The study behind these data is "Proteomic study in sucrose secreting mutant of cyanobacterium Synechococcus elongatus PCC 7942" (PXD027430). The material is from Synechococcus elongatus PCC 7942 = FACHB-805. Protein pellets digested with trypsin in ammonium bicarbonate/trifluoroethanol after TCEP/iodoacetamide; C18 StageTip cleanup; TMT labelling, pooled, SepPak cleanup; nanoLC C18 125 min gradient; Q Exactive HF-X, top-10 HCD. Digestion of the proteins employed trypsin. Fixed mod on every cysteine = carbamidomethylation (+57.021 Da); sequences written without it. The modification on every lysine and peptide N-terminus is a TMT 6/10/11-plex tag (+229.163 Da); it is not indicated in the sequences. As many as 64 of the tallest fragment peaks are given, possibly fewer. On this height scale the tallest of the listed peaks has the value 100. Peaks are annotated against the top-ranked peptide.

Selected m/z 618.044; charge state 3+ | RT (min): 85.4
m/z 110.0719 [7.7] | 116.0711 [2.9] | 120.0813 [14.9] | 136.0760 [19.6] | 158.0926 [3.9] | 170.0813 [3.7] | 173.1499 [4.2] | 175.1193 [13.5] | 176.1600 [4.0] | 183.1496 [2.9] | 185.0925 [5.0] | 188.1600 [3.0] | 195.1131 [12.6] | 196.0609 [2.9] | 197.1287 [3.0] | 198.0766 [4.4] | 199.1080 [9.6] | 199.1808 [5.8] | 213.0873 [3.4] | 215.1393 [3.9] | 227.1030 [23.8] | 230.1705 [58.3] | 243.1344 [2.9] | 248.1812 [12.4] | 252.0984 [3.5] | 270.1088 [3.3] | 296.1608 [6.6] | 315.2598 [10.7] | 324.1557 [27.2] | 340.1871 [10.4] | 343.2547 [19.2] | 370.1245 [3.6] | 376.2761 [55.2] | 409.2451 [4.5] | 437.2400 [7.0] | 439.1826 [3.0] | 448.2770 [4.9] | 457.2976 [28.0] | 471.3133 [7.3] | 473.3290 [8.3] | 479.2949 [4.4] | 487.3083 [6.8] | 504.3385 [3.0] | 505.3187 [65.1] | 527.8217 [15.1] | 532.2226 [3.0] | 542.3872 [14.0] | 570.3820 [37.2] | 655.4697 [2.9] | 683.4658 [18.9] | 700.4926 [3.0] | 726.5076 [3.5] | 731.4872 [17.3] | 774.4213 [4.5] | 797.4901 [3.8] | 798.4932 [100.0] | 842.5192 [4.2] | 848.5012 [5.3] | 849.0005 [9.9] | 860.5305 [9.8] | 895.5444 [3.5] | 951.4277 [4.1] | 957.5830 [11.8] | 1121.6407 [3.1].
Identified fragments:
ion	m/z
y_1 +K	376.2761
y_2 +E	505.3187
y_4 +LI	731.4872
y_5 +E	860.5305
y_6 +P	957.5830
y_6^2	479.2949
y_7^2 +P	527.8217
b_1 +I	343.2547
b_2 +N	457.2976
b_3 +L	570.3820
b_4 +L	683.4658
b_5 +D	798.4932
b_6 +P	895.5444
b_8 +PE	1121.6407
y_2-H2O	487.3083
y_5-H2O	842.5192
a_1	315.2598
a_3	542.3872
a_4	655.4697
DP-CO internal	185.0925
PP internal	195.1131
PE-CO internal	199.1080
DP internal	213.0873
EL-CO internal	215.1393
PE internal	227.1030
EL internal	243.1344
PPE internal	324.1557
PEL internal	340.1871
PPEL internal	437.2400
DPPE internal	439.1826
tag ion	230.1705
Peptide call: INLLDPPELIEK
ID confidence: secure, 99%
Other possibilities: none found
PTMs: only the fixed ones
Cleavages seen: 10 of 11